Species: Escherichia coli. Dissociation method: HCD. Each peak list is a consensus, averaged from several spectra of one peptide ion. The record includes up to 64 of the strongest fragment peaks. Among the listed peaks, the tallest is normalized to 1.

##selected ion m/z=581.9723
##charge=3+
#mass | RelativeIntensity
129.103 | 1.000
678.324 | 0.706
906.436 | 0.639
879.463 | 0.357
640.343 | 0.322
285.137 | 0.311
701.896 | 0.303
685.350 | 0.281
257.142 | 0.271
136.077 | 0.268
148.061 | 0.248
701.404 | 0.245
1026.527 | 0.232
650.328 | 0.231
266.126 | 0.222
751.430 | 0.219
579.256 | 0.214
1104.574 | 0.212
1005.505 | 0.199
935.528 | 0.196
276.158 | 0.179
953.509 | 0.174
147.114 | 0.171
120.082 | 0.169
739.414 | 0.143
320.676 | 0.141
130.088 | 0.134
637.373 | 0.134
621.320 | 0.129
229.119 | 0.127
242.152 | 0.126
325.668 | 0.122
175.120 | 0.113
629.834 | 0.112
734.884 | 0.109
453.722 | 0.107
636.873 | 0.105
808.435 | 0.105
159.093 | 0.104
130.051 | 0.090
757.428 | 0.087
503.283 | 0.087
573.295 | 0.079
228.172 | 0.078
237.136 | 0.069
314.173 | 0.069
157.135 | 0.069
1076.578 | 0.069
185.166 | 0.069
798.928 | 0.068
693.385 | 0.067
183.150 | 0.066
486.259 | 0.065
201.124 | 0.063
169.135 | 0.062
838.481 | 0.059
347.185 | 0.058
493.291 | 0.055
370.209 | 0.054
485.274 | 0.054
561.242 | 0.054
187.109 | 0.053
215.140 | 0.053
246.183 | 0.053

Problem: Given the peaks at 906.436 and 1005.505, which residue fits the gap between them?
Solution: It works out to 99.069, which fits valine (V) (residue mass 99.068).

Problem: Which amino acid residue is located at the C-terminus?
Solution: That is glutamate (E).

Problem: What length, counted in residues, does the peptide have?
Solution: The peptide has 15 residues.

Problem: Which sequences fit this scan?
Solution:
1. YRDGSVIDVVHQVKE (confident, 99%)

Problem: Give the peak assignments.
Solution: y_1-H2O at 130.051; Y immonium at 136.077; y_1 at 148.061; internal-SV at 187.109; internal-ID-CO at 201.124; internal-VK at 228.172; internal-ID at 229.119; internal-VH at 237.136; internal-HQ at 266.126; y_2 at 276.158; internal-DVV at 314.173; y_5(2+) at 320.676; y_6(2+) at 370.209; b_8(2+) at 453.722; y_4-H2O at 485.274; y_4-NH3 at 486.259; internal-HQVK at 493.291; y_4 at 503.283; b_5-H2O at 561.242; b_5 at 579.256; b_11(2+) at 621.320; y_5 at 640.343; a_6 at 650.328; b_6 at 678.324; b_12(2+) at 685.350; b_13(2+) at 734.884; y_6 at 739.414; b_14(2+) at 798.928; y_7 at 838.481; b_8 at 906.436; y_8 at 953.509; b_9 at 1005.505; a_10 at 1076.578; b_10 at 1104.574

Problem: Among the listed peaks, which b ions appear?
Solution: b5, b6, b8, b9, b10, b11, b12, b13 and b14.

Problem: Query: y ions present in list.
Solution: y1, y2, y4, y5, y6, y7 and y8.

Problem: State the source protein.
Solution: Citrate lyase alpha chain (citF, P75726), residues 496 to 510.

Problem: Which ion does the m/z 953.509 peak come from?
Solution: The peak at m/z 953.509 is the ion y_8, which here means the last 8 residues (DVVHQVKE), charge 1+.